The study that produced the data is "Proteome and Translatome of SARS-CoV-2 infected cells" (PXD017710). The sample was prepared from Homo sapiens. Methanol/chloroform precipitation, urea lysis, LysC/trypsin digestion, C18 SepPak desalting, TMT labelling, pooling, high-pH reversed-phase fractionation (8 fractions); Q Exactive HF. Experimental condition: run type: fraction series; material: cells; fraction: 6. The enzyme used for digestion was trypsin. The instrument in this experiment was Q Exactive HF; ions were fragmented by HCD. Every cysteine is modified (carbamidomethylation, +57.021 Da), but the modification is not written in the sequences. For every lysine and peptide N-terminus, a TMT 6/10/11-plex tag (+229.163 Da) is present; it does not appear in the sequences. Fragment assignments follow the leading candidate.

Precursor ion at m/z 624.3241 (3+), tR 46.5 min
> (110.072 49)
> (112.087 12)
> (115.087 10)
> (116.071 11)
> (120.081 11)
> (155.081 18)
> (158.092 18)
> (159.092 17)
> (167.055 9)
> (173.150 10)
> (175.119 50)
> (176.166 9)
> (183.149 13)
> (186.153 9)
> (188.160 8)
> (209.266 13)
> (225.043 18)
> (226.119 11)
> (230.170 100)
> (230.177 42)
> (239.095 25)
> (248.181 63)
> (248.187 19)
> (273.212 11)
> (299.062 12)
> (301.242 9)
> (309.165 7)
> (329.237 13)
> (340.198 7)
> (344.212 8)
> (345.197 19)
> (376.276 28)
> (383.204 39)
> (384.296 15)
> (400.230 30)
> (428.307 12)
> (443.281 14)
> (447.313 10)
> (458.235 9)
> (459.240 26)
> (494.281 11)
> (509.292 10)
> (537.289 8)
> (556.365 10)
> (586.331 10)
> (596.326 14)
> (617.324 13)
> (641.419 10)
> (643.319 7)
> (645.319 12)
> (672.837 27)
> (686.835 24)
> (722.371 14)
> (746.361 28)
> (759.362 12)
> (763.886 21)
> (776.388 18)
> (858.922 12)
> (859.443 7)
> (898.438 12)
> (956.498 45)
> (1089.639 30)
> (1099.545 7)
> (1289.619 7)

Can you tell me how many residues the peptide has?
Residues: 14.

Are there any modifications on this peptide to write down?
No modifications to list.

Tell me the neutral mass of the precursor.
Applying (m/z − 1.00728) × 3 yields 1869.950 Da.

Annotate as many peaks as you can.
175.119 y1; 400.230 y4; 586.331 y6; 746.361 y7; 859.443 y8; 956.498 y9; 763.886 y13++; 345.197 b1; 459.240 b2; 645.319 b3; 759.362 b4; 458.235 b5++; 643.319 b8++; 686.835 b9++; 158.092 y1-NH3; 383.204 y4-NH3; 898.438 b5-NH3; 776.388 b11-NH3++; 617.324 a3; 226.119 int. PGA; 112.087 Imm-R-NH3; 159.092 Imm-W; 230.170 intact tag

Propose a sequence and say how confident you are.
* DNWNRPICSVPGAR	firm, 99%

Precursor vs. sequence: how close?
That is an error of +1.8 ppm, since the calculated m/z is 624.3230.

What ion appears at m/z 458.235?
It is b5++ at m/z 458.235: the first 5 residues (DNWNR), charge 2+.

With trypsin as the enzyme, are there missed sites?
No.